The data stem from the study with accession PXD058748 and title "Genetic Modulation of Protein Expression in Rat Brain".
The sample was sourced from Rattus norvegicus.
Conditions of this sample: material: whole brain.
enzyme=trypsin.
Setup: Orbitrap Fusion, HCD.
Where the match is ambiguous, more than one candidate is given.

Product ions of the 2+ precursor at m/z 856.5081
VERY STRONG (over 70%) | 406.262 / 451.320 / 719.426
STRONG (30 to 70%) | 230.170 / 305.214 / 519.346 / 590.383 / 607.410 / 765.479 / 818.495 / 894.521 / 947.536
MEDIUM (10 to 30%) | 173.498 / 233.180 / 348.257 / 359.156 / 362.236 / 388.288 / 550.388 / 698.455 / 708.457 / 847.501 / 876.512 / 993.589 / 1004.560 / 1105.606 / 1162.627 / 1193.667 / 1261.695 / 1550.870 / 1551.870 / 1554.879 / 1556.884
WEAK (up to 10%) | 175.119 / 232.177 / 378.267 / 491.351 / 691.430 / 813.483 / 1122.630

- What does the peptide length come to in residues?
  Residue count: 11.

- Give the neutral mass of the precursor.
  The m/z less the proton mass (1.00728), all multiplied by 2, is 1711.002 Da.

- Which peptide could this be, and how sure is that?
    [+304.2071]-TIAEVEGTGVK[+304.2071]	99%

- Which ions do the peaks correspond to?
  305.214 intact tag; 378.267 a1; 406.262 b1; 451.320 y1; 491.351 a2; 519.346 b2; 550.388 y2; 590.383 b3; 607.410 y3; 691.430 y4-NH3; 708.457 y4; 719.426 b4; 765.479 y5; 818.495 b5; 847.501 p-H2O++; 876.512 y6-H2O; 894.521 y6; 947.536 b6; 993.589 y7; 1004.560 b7; 1105.606 b8; 1122.630 y8; 1162.627 b9; 1193.667 y9; 1261.695 b10

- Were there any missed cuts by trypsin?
  No, none.

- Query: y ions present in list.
  y1, y2, y3, y4, y5, y6, y7, y8 and y9.